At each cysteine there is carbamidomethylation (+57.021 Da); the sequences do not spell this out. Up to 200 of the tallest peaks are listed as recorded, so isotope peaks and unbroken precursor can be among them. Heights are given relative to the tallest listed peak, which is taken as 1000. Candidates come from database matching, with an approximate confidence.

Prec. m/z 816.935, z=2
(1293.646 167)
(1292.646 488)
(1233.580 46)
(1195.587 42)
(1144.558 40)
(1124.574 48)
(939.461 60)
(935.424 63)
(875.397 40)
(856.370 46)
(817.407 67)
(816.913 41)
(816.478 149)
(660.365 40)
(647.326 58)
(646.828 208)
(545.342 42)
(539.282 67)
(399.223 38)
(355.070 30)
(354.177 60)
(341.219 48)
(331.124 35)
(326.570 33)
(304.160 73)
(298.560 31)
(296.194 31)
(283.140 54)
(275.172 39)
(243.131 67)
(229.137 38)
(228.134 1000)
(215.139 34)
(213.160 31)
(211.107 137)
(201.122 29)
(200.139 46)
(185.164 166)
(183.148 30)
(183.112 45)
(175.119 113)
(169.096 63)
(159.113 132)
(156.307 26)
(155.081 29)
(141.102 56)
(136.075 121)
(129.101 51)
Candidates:
1) LNIPANATAEVTYQK (almost certain)
Modifications: none
Molecular formula: C72H117N19O24
Calculated monoisotopic mass: 1631.8519 Da
Cleavages seen: 7 of 14
Protein match: Histone deacetylase interacting domain-containing protein (TRIADDRAFT_52359, B3RI28)
Protein positions: 952-966
Observed mass: 1631.855 Da
Fragment matches:
y1-H2O: 129.101
imm Y: 136.075
int(PA-CO): 141.102
int(PA): 169.096
int(VT-H2O): 183.112
a2: 200.139
int(VT): 201.122
b2-NH3: 211.107
b2: 228.134
b2 13C: 229.137
y2: 275.172
int(PAN): 283.140
b3: 341.219
int(PANA): 354.177
y4: 539.282
y12^2: 646.828
y12^2 13C: 647.326
y8: 939.461
y10: 1124.574
y11: 1195.587
y12: 1292.646
y12 13C: 1293.646

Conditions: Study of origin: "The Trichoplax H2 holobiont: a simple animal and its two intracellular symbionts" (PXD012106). The sample analysed here came from Trichoplax sp. H2. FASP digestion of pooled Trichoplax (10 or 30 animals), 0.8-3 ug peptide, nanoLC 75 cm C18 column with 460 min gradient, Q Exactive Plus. Sample details: material: whole animals. Peptides were produced with trypsin as the protease. Fragmentation = HCD.